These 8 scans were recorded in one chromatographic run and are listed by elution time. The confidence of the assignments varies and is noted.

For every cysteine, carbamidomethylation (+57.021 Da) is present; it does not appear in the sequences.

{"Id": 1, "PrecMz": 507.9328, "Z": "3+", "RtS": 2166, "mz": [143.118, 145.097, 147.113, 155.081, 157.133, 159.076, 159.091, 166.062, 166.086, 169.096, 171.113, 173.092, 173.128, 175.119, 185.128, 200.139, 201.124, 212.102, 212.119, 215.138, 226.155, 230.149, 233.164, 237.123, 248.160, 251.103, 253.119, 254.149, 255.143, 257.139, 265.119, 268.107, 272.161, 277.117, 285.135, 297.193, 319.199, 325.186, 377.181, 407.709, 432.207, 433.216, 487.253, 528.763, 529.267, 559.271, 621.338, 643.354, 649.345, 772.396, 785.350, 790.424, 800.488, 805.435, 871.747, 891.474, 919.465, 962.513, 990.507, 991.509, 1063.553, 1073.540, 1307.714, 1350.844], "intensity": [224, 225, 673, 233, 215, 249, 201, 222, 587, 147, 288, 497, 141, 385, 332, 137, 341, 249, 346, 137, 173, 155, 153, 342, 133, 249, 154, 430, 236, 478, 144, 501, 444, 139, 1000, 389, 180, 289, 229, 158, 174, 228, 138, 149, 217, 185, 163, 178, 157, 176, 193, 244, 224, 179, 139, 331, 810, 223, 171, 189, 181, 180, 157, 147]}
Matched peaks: 147.113 = y(1); 230.149 = y(2)-H2O; 248.160 = y(2); 257.139 = a(2); 272.161 = y(5)-H2O^2; 285.135 = b(2); 319.199 = y(3); 407.709 = b(6)^2; 432.207 = b(3); 487.253 = internal-PFLE; 529.267 = b(8)-NH3^2; 805.435 = y(7)
Proposed peptide: FHFERPFLEATK - 85%

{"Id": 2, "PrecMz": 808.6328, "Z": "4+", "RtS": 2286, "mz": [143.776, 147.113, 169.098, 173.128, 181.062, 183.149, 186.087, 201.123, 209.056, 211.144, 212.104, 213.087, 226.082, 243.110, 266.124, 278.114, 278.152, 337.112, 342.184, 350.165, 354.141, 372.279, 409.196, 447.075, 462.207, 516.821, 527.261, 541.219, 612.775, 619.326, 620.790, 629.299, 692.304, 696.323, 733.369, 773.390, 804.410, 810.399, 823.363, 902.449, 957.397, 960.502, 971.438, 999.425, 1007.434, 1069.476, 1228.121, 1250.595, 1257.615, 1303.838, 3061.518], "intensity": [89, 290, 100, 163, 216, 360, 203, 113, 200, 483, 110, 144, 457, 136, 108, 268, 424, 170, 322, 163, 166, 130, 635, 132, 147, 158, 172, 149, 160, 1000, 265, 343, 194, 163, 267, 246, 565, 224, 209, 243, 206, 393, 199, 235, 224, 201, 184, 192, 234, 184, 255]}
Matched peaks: none made
Proposed peptide: unknown

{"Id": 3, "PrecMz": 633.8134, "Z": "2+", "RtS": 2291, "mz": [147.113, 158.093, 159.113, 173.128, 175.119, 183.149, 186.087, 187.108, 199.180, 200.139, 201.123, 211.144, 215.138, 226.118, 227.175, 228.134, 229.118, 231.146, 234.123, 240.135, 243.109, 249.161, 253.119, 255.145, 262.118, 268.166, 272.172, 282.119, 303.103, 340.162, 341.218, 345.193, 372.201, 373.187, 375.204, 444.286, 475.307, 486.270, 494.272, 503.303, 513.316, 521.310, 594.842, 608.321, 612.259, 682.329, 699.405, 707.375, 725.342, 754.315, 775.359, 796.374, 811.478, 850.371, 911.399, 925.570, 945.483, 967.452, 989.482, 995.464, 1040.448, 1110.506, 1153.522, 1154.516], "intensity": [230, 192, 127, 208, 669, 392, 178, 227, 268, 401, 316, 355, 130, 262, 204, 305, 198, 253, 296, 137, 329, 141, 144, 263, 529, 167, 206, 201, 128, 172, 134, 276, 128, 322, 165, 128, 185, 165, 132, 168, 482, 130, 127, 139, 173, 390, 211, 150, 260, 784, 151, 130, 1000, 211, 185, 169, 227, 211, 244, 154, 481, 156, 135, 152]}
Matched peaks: 158.093 = y(1)-NH3; 175.119 = y(1); 199.180 = a(2); 227.175 = b(2); 612.259 = y(4); 725.342 = y(5); 796.374 = y(6); 911.399 = y(7); 1040.448 = y(8); 1153.522 = y(9); 1154.516 = y(9) iso1
Proposed peptide: ILEDAINYCR - 95%

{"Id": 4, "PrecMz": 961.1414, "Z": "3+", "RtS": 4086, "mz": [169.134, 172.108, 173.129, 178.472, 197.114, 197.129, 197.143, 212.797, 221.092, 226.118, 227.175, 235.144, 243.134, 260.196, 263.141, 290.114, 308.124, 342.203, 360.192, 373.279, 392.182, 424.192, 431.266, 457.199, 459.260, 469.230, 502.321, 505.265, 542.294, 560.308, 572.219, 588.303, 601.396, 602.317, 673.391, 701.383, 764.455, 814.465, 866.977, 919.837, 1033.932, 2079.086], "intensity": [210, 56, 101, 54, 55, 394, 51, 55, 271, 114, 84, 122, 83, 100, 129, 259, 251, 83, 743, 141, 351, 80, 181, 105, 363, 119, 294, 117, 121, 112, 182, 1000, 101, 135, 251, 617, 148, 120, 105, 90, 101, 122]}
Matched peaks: none made
Proposed peptide: none found

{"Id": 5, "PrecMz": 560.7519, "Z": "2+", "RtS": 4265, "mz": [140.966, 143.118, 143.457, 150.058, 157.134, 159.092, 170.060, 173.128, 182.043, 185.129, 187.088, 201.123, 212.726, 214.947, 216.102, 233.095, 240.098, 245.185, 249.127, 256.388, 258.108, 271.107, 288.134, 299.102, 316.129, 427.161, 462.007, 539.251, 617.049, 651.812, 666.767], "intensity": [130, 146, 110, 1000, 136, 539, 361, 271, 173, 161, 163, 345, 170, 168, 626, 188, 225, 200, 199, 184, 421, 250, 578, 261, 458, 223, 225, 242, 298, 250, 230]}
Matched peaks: none made
Proposed peptide: unidentified

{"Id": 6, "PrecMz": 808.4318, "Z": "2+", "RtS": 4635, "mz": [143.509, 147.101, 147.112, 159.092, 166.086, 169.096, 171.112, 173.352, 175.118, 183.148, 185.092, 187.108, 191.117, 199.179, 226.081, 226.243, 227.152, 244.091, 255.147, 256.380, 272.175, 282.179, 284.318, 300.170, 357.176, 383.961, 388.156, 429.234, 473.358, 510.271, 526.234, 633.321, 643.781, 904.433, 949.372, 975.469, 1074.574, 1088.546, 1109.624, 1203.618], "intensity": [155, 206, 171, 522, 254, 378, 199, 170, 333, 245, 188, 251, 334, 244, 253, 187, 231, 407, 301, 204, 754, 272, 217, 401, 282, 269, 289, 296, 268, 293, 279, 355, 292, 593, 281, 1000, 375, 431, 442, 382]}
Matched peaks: 169.096 = b(2)-H2O; 175.118 = y(1); 187.108 = b(2); 282.179 = b(3)-H2O; 357.176 = internal-DIAG; 429.234 = internal-SILD; 633.321 = y(5); 904.433 = y(8); 975.469 = y(9); 1088.546 = y(10)
Proposed peptide: VSILDIAGVDDTLER - 90%

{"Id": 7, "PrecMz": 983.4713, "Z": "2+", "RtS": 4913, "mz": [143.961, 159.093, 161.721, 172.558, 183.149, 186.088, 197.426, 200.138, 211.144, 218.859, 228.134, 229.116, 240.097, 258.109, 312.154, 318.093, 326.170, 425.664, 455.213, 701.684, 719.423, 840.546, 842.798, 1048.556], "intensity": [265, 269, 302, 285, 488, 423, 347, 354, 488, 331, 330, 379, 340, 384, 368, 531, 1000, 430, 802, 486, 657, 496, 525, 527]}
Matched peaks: none made
Proposed peptide: unidentified

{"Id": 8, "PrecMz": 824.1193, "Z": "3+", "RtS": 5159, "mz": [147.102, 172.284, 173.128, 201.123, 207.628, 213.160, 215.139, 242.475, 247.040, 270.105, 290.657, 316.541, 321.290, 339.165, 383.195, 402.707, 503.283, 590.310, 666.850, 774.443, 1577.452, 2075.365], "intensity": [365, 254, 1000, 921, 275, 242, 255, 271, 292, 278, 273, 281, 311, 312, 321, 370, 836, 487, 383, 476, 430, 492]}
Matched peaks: 173.128 = a(2); 201.123 = b(2); 213.160 = internal-VL; 215.139 = internal-LT; 383.195 = internal-LPDG; 503.283 = y(5); 590.310 = y(6); 774.443 = y(8)
Proposed peptide: TVLTLPDGSLMLSPATVALSPTTGK - 60%

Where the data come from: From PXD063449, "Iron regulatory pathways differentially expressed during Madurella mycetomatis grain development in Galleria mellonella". Sample organism: Madurella mycetomatis. Madurella mycetomatis grain formation was studied in a Galleria mellonella larval infection model by transcriptomics. Experimental condition: strain: MM55; material: mycelia; treatment: iron limitation; time: 7 days; medium: iron-deplete yeast nitrogen base with glucose and glutamine, pH 6.5; extract: SDS lysate, FASP tryptic digest. The peptides come from proteins digested with trypsin. Acquisition: HCD on Q Exactive.